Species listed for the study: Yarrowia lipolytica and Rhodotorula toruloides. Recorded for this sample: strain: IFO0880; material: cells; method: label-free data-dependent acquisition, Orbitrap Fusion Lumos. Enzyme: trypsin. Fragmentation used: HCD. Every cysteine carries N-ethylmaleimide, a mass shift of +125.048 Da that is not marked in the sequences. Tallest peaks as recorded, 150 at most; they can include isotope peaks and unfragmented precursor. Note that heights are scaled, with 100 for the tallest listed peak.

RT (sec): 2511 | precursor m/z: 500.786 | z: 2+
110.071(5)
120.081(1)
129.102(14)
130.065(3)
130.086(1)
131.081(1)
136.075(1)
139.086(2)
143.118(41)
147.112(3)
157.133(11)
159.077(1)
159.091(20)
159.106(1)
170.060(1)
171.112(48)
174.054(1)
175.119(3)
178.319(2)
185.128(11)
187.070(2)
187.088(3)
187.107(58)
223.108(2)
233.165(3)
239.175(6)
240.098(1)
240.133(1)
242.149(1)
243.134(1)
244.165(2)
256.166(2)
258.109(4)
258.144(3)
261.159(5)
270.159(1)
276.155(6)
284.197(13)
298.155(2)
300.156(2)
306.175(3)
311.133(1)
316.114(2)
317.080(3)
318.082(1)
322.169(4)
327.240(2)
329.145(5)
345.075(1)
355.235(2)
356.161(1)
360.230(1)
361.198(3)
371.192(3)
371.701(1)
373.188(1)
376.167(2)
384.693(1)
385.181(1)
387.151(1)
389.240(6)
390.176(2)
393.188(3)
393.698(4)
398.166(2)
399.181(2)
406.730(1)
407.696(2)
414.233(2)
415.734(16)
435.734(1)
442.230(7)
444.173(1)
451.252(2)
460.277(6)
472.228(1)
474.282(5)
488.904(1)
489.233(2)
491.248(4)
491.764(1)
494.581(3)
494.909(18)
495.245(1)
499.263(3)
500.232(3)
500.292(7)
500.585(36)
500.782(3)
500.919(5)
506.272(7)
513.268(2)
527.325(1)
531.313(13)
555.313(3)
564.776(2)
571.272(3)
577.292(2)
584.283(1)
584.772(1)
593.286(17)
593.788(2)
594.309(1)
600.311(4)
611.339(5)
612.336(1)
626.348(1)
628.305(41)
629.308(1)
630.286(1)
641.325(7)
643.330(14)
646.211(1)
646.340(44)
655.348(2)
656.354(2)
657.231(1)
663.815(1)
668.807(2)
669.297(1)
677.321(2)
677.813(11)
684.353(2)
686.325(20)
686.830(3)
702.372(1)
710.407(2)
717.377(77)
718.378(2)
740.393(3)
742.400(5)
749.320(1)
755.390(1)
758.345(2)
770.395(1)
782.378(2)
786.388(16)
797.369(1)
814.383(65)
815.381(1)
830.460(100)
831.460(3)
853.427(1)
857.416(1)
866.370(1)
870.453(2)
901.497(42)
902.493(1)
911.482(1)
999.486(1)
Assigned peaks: y8 = 830.460, y7 = 717.377, b2 = 171.112, y6 = 646.340, y9 = 901.497, a2 = 143.118, y8++ = 415.734, y1-H2O = 129.102, y5 = 531.313, b3 = 284.197, int AL-CO = 157.133, int AL = 185.128, y3 = 389.240, y4 = 460.277, y2 = 276.155, int ADAA = 329.145, int ADA = 258.109, y1 = 147.112, y2-H2O = 258.144, int ALAD = 371.192, y8 13C = 831.460, int ALA = 256.166, int LAD = 300.156, b4 = 355.235, a4 = 327.240, int AD = 187.070, y9++ = 451.252, y7 13C = 718.378, int AD-CO = 159.077, y1-NH3 = 130.086, int IE = 243.134, y8-H2O++ = 406.730, y9 13C = 902.493
ID: VALADAAIEK
Estimated probability: 99%
Bond coverage: 9 of 9 | Precursor neutral mass: 999.557 Da | Stretches of unproven order: none